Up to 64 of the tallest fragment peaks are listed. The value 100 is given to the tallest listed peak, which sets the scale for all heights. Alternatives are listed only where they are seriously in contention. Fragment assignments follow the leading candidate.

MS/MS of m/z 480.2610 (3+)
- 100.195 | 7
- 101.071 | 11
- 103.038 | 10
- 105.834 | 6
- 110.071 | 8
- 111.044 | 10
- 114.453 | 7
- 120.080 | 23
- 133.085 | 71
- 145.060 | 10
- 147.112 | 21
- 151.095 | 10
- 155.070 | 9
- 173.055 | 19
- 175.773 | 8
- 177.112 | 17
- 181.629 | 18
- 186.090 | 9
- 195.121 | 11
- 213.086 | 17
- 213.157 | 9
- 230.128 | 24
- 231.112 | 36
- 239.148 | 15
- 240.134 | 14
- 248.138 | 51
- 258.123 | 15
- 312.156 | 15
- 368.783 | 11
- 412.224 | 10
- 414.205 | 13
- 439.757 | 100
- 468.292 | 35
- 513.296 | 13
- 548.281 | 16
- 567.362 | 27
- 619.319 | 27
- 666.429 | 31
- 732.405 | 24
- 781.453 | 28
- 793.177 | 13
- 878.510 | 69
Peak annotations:
| m/z | ion |
|---|---|
| 147.11 | y1 |
| 468.29 | y4 |
| 567.36 | y5 |
| 666.43 | y6 |
| 781.45 | y7 |
| 878.51 | y8 |
| 439.76 | y8 2+ |
| 513.30 | y9 2+ |
| 173.06 | b2 |
| 145.06 | a2 |
| 213.09 | internal PD |
| 312.16 | internal PDV |
| 548.28 | internal PDVVH |
| 619.32 | internal PDVVHA |
| 101.07 | imm. Q |
| 110.07 | imm. H |
| 120.08 | imm. F |
Candidate peptides:
1) DGIQFPDVVHALK (high, 99%)
Mods: none; Elemental formula: C66H103N17O19; Theoretical neutral mass: 1437.7616 Da; Precursor error: -0.3 ppm; Explained intensity: 52%; Cleavages seen: 8 of 12; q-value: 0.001

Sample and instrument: The material is from Arabidopsis thaliana. Sample conditions: material: seedlings; time: 1 week old; genotype: wild type; treatment: GFP-Trap pull-down; extract: GFP-Trap immunoprecipitate, on-bead digest. Digestion protease: trypsin. Spectra were acquired by HCD fragmentation; the instrument was Orbitrap Eclipse.